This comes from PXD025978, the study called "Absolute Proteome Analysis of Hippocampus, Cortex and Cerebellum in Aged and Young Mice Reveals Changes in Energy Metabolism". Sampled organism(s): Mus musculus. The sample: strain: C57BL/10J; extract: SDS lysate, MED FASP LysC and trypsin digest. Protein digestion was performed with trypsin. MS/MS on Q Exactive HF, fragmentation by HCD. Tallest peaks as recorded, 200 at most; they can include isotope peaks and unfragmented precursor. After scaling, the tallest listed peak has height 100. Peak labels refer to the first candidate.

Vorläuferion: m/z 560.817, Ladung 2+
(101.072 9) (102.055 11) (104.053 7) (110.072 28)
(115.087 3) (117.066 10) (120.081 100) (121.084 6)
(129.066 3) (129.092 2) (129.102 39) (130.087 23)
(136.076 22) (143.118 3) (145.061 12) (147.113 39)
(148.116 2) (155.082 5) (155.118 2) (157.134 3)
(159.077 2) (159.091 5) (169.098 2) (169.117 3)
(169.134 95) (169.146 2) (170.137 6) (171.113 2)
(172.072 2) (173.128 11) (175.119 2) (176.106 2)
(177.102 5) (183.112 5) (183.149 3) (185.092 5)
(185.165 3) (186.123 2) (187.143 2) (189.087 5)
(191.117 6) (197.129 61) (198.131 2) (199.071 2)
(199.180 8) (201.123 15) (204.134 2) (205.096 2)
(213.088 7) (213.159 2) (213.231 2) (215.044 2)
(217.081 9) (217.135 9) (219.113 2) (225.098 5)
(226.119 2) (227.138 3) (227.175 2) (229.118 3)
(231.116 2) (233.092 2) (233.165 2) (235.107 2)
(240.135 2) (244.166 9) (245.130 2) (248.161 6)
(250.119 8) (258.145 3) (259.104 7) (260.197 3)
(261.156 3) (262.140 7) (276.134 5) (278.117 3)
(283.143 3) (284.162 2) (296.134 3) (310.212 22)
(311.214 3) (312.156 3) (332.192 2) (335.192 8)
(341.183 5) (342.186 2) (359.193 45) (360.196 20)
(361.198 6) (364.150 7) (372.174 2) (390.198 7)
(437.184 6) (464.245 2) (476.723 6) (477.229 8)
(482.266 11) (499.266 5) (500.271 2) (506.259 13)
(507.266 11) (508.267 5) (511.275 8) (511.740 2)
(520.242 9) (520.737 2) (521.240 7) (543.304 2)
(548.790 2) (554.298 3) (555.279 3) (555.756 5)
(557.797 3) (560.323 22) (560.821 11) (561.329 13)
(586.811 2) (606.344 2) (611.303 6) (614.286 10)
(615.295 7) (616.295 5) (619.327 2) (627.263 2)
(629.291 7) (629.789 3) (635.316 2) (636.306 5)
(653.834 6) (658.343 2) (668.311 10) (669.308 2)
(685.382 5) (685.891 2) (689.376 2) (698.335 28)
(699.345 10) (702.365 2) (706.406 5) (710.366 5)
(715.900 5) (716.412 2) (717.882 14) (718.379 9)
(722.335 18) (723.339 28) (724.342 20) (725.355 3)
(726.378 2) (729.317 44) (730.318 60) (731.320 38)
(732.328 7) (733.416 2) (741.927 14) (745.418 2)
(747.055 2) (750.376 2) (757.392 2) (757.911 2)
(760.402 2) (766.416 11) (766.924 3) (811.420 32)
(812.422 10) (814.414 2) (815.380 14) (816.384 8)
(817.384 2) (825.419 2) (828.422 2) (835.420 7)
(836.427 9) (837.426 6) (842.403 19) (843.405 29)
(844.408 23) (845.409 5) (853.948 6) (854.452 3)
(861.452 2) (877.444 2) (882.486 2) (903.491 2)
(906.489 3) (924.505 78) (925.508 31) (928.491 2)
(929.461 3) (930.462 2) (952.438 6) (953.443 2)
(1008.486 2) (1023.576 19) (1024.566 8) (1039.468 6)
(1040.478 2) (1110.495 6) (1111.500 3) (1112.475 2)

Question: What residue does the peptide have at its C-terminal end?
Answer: Lysine, symbol K.

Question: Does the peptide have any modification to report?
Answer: None.

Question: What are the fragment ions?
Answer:
- y1, 147.113
- y2, 248.161
- y3, 335.192
- y4, 482.266
- y5, 611.303
- y6, 698.335
- y7, 811.420
- y8, 924.505
- y9, 1023.576
- b2, 197.129
- b3, 310.212
- y1-18, 129.102
- y1-17, 130.087
- y8-18, 906.489
- a2, 169.134
- internal-SEF, 364.150
- imm E, 102.055
- imm F, 120.081
- imm F+i, 121.084
- y1+i, 148.116
- a2+i, 170.137
- b2+i, 198.131
- b3+i, 311.214
- y6+i, 699.345
- y7+i, 812.422
- y8+i, 925.508

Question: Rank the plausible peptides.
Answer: PVLLSEFSTK - 99%

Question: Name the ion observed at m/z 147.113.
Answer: m/z 147.113 is labelled y1, which refers to the last residue (K), charge 1+.

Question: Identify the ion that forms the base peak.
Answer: The m/z 120.081 peak is imm F, meaning the immonium ion of phenylalanine.